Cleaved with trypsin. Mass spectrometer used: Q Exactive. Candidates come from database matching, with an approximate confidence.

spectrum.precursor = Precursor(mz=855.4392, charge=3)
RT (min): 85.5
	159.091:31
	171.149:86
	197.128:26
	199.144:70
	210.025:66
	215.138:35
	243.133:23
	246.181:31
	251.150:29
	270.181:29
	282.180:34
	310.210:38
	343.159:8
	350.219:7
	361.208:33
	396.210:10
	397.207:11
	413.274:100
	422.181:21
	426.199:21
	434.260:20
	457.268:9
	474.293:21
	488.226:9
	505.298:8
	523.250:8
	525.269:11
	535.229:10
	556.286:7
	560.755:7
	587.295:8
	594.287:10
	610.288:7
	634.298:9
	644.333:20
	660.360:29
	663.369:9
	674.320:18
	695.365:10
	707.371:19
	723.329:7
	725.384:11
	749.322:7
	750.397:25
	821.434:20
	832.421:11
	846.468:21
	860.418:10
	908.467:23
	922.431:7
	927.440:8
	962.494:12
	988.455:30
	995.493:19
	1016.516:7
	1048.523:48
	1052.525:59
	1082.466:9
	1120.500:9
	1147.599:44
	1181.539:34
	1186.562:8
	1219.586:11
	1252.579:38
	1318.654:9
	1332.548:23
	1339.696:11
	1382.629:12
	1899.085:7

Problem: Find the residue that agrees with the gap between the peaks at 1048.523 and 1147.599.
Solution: Gap 99.076: valine (V), residue mass 99.068.

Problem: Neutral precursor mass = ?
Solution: The value is 2563.296 Da, the product of (m/z − 1.00728) and 3.

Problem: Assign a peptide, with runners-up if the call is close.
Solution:
1) VVAYYHVDKNEVVSDSVWIDVK (99%)

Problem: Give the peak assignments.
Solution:
246.181 y2
361.208 y3
474.293 y4
660.360 y5
846.468 y7
1048.523 y9
1147.599 y10
199.144 b2
270.181 b3
1318.654 b11
457.268 y4-NH3
171.149 a2
343.159 int NEV
535.229 int AYYH
159.091 imm(W)

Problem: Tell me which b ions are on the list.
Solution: b2, b3 and b11.

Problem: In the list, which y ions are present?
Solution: y2, y3, y4, y5, y7, y9 and y10.